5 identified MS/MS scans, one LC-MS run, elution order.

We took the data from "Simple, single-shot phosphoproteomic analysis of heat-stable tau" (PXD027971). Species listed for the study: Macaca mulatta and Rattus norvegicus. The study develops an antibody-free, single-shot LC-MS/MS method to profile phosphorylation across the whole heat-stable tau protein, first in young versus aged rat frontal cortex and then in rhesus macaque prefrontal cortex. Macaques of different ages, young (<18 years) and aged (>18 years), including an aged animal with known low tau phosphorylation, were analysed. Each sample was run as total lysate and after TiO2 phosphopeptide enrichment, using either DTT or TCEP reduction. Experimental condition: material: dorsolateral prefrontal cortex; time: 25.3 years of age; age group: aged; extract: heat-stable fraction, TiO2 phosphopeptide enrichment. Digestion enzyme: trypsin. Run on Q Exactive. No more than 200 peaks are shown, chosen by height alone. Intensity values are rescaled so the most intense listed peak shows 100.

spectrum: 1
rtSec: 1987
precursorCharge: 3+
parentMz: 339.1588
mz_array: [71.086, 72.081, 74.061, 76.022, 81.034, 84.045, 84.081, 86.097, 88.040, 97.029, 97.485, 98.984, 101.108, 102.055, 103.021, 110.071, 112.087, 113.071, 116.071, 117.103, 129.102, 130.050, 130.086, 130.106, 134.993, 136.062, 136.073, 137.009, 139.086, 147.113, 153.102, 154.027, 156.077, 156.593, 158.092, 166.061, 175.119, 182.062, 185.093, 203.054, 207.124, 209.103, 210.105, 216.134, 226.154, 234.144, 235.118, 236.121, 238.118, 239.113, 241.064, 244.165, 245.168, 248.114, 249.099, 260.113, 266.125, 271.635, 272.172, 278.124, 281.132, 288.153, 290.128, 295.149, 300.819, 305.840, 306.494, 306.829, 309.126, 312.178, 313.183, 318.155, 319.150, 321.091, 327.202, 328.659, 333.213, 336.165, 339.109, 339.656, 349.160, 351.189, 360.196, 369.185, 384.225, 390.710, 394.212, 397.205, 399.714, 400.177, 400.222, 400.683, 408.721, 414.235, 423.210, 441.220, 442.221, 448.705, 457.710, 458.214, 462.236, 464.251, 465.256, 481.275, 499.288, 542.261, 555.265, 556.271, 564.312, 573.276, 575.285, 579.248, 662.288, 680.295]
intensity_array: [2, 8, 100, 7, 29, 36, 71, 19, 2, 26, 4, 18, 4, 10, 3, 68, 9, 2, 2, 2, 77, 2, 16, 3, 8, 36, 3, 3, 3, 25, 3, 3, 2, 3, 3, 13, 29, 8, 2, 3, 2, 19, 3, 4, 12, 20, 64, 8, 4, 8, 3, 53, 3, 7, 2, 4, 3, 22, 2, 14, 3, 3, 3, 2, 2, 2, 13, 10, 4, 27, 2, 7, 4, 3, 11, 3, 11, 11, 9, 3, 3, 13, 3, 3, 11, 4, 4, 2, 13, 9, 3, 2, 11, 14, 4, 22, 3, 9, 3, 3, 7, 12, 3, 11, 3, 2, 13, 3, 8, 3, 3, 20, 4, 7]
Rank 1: TPHTPGT(ph)PK [90%] / TPHT(ph)PGTPK [10%]
The peaks do not settle the modification site.
Chemical formula: C41H67N12O16P | Intensity explained: 45% | Backbone bonds with an ion: 5 of 8
Explained peaks (best match): 147.113 -> y(1); 74.061 -> y(1)++; 244.165 -> y(2); 579.248 -> y(5); 290.128 -> y(5)++; 680.295 -> y(6); 457.710 -> y(8)++; 336.165 -> b(3); 129.102 -> y(1)-H2O; 130.086 -> y(1)-NH3; 226.154 -> y(2)-H2O; 327.202 -> y(3)-H3PO4; 384.225 -> y(4)-H3PO4; 481.275 -> y(5)-H3PO4; 662.288 -> y(6)-H2O; 360.196 -> y(7)-H3PO4++; 400.177 -> y(7)-H2O++; 408.721 -> y(8)-H3PO4++; 448.705 -> y(8)-H2O++; 318.155 -> b(3)-H2O; 573.276 -> b(6)-H2O; 306.494 -> precursor-H3PO4+++; 84.081 -> imm. K-NH3; 101.108 -> imm. K; 110.071 -> imm. H; 130.106 -> y(1)-H2O isotope; 245.168 -> y(2) isotope; 306.829 -> precursor-H3PO4+++ isotope; 400.683 -> y(7)-H2O++ isotope; 458.214 -> y(8)++ isotope

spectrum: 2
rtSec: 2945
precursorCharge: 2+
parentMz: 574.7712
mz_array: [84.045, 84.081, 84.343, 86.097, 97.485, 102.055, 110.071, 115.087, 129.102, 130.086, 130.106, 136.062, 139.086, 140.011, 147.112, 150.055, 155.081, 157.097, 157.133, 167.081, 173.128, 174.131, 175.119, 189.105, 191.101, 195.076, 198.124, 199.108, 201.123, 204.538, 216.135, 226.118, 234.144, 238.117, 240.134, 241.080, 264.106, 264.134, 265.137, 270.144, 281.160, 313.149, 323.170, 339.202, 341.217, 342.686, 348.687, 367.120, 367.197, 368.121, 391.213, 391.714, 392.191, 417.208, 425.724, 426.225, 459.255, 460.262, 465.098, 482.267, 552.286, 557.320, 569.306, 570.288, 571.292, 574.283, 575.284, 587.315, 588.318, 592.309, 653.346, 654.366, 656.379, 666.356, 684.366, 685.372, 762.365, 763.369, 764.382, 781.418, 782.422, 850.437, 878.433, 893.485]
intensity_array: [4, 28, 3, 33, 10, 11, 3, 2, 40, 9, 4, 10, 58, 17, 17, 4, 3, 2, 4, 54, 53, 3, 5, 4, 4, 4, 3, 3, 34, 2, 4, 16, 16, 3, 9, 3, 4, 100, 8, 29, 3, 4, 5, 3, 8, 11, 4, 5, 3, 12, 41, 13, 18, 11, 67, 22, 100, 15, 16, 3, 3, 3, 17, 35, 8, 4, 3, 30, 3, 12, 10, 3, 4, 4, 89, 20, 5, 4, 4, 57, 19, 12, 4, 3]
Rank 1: SLS(ph)PPQPQSK [99%]
Chemical formula: C46H78N13O19P | Intensity explained: 67% | Backbone bonds with an ion: 7 of 9
Explained peaks: 147.112 -> y(1); 234.144 -> y(2); 459.255 -> y(4); 587.315 -> y(5); 684.366 -> y(6); 342.686 -> y(6)++; 781.418 -> y(7); 391.213 -> y(7)++; 201.123 -> b(2); 368.121 -> b(3); 129.102 -> y(1)-H2O; 130.086 -> y(1)-NH3; 216.135 -> y(2)-H2O; 569.306 -> y(5)-H2O; 570.288 -> y(5)-NH3; 666.356 -> y(6)-H2O; 850.437 -> y(8)-H3PO4; 425.724 -> y(8)-H3PO4++; 482.267 -> y(9)-H3PO4++; 270.144 -> b(3)-H3PO4; 367.197 -> b(4)-H3PO4; 592.309 -> b(6)-H3PO4; 173.128 -> a(2); 198.124 -> internal PQ-CO; 226.118 -> internal PQ; 313.149 -> internal PQS; 323.170 -> internal PPQ; 84.045 -> imm. Q-NH3; 84.081 -> imm. K-NH3; 86.097 -> imm. L/I; 130.106 -> y(1)-H2O isotope; 174.131 -> a(2) isotope; 391.714 -> y(7)++ isotope; 426.225 -> y(8)-H3PO4++ isotope; 460.262 -> y(4) isotope; 571.292 -> y(5)-NH3 isotope; 588.318 -> y(5) isotope; 685.372 -> y(6) isotope; 782.422 -> y(7) isotope

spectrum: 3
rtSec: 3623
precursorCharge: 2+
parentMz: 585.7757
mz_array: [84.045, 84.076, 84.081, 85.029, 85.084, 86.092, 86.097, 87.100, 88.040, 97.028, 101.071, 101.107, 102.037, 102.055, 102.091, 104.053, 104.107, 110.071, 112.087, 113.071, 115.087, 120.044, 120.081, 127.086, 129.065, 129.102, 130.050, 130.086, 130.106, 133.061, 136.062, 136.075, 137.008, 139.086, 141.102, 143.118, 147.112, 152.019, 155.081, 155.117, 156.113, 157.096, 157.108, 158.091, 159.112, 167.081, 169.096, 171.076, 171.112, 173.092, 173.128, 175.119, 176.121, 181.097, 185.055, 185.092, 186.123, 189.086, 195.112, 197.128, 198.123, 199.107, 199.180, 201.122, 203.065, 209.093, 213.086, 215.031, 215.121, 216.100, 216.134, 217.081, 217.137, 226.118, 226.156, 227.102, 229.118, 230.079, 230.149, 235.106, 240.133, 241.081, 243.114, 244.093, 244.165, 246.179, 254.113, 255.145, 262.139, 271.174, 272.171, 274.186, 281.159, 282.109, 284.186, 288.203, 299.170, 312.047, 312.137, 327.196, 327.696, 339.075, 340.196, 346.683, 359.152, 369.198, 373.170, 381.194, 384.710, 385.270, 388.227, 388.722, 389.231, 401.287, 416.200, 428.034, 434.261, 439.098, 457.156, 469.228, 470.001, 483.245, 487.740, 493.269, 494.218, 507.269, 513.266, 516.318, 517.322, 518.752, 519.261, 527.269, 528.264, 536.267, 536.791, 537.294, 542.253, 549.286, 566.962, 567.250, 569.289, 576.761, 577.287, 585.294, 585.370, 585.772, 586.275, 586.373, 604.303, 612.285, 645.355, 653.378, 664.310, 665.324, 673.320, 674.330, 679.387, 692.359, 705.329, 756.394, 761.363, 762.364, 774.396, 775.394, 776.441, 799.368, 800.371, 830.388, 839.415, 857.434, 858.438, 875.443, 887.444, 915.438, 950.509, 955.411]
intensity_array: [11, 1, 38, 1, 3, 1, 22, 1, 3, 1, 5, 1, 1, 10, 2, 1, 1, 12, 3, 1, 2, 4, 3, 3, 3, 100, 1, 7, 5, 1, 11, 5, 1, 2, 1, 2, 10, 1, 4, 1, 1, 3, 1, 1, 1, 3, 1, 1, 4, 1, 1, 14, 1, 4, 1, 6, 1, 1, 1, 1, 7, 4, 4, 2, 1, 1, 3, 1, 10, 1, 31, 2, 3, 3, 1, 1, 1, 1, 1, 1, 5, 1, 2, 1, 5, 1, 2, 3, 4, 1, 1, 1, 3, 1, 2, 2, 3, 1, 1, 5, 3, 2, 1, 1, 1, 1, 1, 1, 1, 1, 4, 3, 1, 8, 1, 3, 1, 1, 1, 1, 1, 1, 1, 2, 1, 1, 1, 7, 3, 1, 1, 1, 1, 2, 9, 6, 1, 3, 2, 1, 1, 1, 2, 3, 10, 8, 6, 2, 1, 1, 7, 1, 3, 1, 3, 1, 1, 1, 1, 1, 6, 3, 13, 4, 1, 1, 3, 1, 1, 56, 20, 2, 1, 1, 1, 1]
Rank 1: SKT(ph)EEDILR [99%]
Chemical formula: C45H80N13O21P | Intensity explained: 42% | Backbone bonds with an ion: 8 of 8
Explained peaks: 175.119 -> y(1); 288.203 -> y(2); 401.287 -> y(3); 516.318 -> y(4); 645.355 -> y(5); 774.396 -> y(6); 955.411 -> y(7); 542.253 -> y(8)++; 216.134 -> b(2); 157.108 -> y(1)-H2O; 158.091 -> y(1)-NH3; 271.174 -> y(2)-NH3; 756.394 -> y(6)-H2O; 857.434 -> y(7)-H3PO4; 493.269 -> y(8)-H3PO4++; 198.123 -> b(2)-H2O; 199.107 -> b(2)-NH3; 299.170 -> b(3)-H3PO4; 576.761 -> precursor-H2O++; 585.772 -> precursor++; 84.045 -> imm. E-H2O; 84.081 -> imm. K-NH3; 86.097 -> imm. L/I; 88.040 -> imm. D; 101.107 -> imm. K; 102.055 -> imm. E; 112.087 -> imm. R-NH3; 85.084 -> imm. K-NH3 isotope; 87.100 -> imm. L/I isotope; 176.121 -> y(1) isotope; 217.137 -> b(2) isotope; 517.322 -> y(4) isotope; 586.275 -> precursor++ isotope; 775.394 -> y(6) isotope; 858.438 -> y(7)-H3PO4 isotope

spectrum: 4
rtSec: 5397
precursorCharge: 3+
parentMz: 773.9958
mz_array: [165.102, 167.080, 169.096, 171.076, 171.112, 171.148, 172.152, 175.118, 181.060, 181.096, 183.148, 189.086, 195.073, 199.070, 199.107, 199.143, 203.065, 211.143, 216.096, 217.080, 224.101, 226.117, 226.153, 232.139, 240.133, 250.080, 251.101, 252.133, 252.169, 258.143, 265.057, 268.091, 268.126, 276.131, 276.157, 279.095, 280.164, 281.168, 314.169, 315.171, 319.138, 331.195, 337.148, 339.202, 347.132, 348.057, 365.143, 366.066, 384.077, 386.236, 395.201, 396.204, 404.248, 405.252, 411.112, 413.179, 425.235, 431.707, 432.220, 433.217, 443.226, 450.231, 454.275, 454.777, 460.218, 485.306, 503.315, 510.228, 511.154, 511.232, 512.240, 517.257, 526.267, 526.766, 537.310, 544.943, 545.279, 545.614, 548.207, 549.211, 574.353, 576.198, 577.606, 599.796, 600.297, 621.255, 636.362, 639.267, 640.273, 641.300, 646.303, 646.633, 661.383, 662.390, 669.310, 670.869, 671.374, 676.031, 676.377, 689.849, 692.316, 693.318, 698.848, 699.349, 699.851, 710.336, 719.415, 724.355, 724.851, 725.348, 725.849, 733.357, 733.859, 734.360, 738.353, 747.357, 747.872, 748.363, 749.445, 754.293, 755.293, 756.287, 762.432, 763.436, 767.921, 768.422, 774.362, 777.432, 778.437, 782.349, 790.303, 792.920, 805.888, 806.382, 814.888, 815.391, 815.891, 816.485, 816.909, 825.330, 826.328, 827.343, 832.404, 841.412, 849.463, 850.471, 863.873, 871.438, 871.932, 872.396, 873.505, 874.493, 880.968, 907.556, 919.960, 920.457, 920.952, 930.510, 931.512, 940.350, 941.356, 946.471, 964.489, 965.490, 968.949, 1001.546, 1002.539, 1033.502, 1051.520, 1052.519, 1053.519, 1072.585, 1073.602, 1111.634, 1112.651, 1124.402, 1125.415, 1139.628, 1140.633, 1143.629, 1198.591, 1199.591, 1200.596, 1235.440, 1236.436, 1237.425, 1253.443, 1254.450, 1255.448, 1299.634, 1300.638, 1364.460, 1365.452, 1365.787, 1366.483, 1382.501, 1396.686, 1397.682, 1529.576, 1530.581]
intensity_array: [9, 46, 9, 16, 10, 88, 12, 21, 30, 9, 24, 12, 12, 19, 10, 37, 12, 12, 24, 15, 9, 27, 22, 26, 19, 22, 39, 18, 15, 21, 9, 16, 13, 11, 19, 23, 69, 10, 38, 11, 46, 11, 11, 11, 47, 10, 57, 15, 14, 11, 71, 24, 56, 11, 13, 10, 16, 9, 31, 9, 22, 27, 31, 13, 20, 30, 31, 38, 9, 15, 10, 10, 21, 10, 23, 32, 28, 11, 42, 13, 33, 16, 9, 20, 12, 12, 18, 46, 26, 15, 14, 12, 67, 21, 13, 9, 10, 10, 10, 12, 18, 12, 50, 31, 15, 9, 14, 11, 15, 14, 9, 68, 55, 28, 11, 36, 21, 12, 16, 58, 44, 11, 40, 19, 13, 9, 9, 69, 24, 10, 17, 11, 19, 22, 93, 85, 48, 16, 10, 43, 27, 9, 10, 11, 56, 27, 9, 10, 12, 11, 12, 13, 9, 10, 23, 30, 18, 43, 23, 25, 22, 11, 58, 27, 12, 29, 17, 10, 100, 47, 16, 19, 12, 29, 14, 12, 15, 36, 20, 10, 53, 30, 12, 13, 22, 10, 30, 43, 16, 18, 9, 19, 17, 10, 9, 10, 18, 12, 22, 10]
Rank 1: ESS(ph)PLYS(ph)PTFSDSTSAVKEK [95%]
Chemical formula: C94H148N22O42P2 | Intensity explained: 37% | Backbone bonds with an ion: 16 of 19
Explained peaks: 276.157 -> y(2); 404.248 -> y(3); 503.315 -> y(4); 574.353 -> y(5); 661.383 -> y(6); 331.195 -> y(6)++; 762.432 -> y(7); 849.463 -> y(8); 425.235 -> y(8)++; 964.489 -> y(9); 1051.520 -> y(10); 526.267 -> y(10)++; 1198.591 -> y(11); 599.796 -> y(11)++; 1299.634 -> y(12); 1396.686 -> y(13); 698.848 -> y(13)++; 782.349 -> y(14)++; 863.873 -> y(15)++; 968.949 -> y(17)++; 646.303 -> y(17)+++; 217.080 -> b(2); 384.077 -> b(3); 258.143 -> y(2)-H2O; 386.236 -> y(3)-H2O; 485.306 -> y(4)-H2O; 946.471 -> y(9)-H2O; 1033.502 -> y(10)-H2O; 517.257 -> y(10)-H2O++; 689.849 -> y(13)-H2O++; 733.357 -> y(14)-H3PO4++; 814.888 -> y(15)-H3PO4++; 871.438 -> y(16)-H3PO4++; 919.960 -> y(17)-H3PO4++; 199.070 -> b(2)-H2O; 366.066 -> b(3)-H2O; 576.198 -> b(5)-H2O; 189.086 -> a(2); 405.252 -> y(3) isotope; 526.766 -> y(10)++ isotope; 600.297 -> y(11)++ isotope; 646.633 -> y(17)+++ isotope; 662.390 -> y(6) isotope; 699.349 -> y(13)++ isotope; 699.851 -> y(13)++ 2nd isotope; 733.859 -> y(14)-H3PO4++ isotope; 734.360 -> y(14)-H3PO4++ 2nd isotope; 763.436 -> y(7) isotope; 815.391 -> y(15)-H3PO4++ isotope; 815.891 -> y(15)-H3PO4++ 2nd isotope; 850.471 -> y(8) isotope; 920.457 -> y(17)-H3PO4++ isotope; 920.952 -> y(17)-H3PO4++ 2nd isotope; 965.490 -> y(9) isotope; 1052.519 -> y(10) isotope; 1053.519 -> y(10) 2nd isotope; 1199.591 -> y(11) isotope; 1200.596 -> y(11) 2nd isotope; 1300.638 -> y(12) isotope; 1397.682 -> y(13) isotope

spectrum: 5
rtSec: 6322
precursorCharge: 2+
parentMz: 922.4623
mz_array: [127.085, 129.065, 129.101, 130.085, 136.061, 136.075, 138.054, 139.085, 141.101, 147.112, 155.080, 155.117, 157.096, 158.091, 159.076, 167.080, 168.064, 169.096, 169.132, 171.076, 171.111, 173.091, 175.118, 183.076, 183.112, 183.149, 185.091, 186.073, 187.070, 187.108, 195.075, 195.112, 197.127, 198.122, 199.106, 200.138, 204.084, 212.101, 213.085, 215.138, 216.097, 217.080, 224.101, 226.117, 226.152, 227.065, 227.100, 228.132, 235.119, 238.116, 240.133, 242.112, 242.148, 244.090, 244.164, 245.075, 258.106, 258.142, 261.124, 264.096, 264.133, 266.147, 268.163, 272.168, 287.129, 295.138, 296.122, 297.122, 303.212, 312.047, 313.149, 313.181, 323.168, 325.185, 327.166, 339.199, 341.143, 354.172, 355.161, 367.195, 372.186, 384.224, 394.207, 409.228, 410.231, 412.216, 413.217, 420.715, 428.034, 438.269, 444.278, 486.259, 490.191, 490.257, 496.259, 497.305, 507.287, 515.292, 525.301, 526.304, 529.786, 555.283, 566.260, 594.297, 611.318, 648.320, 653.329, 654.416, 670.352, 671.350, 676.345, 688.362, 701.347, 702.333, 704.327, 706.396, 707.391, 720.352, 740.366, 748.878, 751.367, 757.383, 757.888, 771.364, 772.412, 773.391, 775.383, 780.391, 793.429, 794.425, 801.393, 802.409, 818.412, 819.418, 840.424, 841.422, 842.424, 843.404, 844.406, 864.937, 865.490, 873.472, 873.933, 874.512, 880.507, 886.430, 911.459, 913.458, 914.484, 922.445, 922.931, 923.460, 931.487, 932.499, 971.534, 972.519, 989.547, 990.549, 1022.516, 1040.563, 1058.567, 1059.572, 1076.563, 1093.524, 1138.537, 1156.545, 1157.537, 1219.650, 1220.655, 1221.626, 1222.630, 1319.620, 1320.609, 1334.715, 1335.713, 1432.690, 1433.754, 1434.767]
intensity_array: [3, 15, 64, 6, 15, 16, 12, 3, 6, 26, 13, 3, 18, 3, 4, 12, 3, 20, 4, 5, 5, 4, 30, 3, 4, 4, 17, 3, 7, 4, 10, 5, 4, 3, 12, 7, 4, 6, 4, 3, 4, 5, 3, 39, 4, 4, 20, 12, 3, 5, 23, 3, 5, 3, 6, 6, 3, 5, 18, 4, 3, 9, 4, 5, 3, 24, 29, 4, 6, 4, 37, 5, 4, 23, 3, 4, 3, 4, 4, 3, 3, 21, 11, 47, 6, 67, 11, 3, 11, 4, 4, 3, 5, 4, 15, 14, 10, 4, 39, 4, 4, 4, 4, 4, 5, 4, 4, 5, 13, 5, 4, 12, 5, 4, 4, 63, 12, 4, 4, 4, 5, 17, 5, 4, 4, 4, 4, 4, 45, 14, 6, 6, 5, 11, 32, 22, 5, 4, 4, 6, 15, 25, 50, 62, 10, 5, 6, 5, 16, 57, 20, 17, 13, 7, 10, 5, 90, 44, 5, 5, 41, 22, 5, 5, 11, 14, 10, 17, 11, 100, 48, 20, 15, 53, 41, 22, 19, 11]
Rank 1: SPQVLYS(ph)PVSPLSPHR [99%]
Chemical formula: C80H127N22O26P | Intensity explained: 54% | Backbone bonds with an ion: 11 of 15
Explained peaks: 175.118 -> y(1); 409.228 -> y(3); 496.259 -> y(4); 706.396 -> y(6); 793.429 -> y(7); 989.547 -> y(9); 1156.545 -> y(10); 1432.690 -> y(12); 185.091 -> b(2); 313.149 -> b(3); 412.216 -> b(4); 525.301 -> b(5); 688.362 -> b(6); 158.091 -> y(1)-NH3; 971.534 -> y(9)-H2O; 972.519 -> y(9)-NH3; 1058.567 -> y(10)-H3PO4; 1138.537 -> y(10)-H2O; 529.786 -> y(10)-H3PO4++; 1221.626 -> y(11)-H3PO4; 611.318 -> y(11)-H3PO4++; 1334.715 -> y(12)-H3PO4; 167.080 -> b(2)-H2O; 295.138 -> b(3)-H2O; 296.122 -> b(3)-NH3; 394.207 -> b(4)-H2O; 507.287 -> b(5)-H2O; 670.352 -> b(6)-H2O; 757.383 -> b(7)-H3PO4; 157.096 -> a(2); 384.224 -> a(4); 497.305 -> a(5); 873.472 -> precursor-H3PO4++; 169.096 -> internal VS-H2O; 169.132 -> internal PV-CO; 187.108 -> internal VS; 197.127 -> internal PV; 198.122 -> internal PQ-CO; 200.138 -> internal QV-CO; 226.117 -> internal PQ; 228.132 -> internal QV; 235.119 -> internal PH; 325.185 -> internal PQV; 438.269 -> internal PQVL; 136.075 -> imm. Y; 410.231 -> y(3) isotope; 413.217 -> b(4) isotope; 526.304 -> b(5) isotope; 671.350 -> b(6)-H2O isotope; 794.425 -> y(7) isotope; 990.549 -> y(9) isotope; 1059.572 -> y(10)-H3PO4 isotope; 1222.630 -> y(11)-H3PO4 isotope; 1335.713 -> y(12)-H3PO4 isotope